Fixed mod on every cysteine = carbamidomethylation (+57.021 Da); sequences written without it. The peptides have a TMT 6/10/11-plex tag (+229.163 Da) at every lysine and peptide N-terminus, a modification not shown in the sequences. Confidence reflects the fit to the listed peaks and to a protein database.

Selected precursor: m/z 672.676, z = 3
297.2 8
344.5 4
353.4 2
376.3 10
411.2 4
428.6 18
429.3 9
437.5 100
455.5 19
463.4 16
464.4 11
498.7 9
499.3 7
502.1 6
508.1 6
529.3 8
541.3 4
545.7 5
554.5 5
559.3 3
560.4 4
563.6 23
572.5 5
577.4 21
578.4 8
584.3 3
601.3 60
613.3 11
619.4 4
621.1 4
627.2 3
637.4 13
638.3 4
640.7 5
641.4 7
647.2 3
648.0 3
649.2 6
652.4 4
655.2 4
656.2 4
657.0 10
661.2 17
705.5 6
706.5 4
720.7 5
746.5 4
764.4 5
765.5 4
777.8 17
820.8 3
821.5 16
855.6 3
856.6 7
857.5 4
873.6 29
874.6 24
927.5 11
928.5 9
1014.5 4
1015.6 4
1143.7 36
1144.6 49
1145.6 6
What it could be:
* MTNTSYSEPAQNSK (99%)
Mods: only the fixed ones
Molecular formula: C79[13C]8H140N20[15N]2O30S
Backbone bonds with an ion: 8 of 13
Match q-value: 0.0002
Protein: Retroelement silencing factor 1 (RESF1, Q9HCM1)
Position in protein: 429-442
Peak annotations: 437.5 (y6++), 1143.7 (b8+), 873.6 (y6+), 563.6 (b8-H2O++), 577.4 (y3+), 777.8 (b12++ or y12++), 463.4 (y2+), 927.5 (b6+), 376.3 (y1+), 498.7 (b7-H2O++), 578.4 (y3+ iso1), 856.6 (y6-NH3+), 705.5 (y4+), 764.4 (b5+), 746.5 (b5-H2O+), 857.5 (y6-NH3+ iso1), 1014.5 (b7+), 855.6 (y6-H2O+)

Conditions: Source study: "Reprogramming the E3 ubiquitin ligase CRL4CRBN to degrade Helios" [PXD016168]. Species of origin: Homo sapiens. Recorded for this sample: run type: fraction series; strain: Jurkat; material: cells; health: T-cell acute lymphoblastic leukemia cell line; time: 4 hours; tmt channels: vehicle (DMSO) x3, ALV1 1 µM, ALV2 1 µM; fraction: 16. Enzymatic digestion was performed using trypsin. The peptide ions were fragmented by CID; the mass spectrometer was Orbitrap Fusion Lumos. Expect fragment mass errors of up to 0.5 m/z.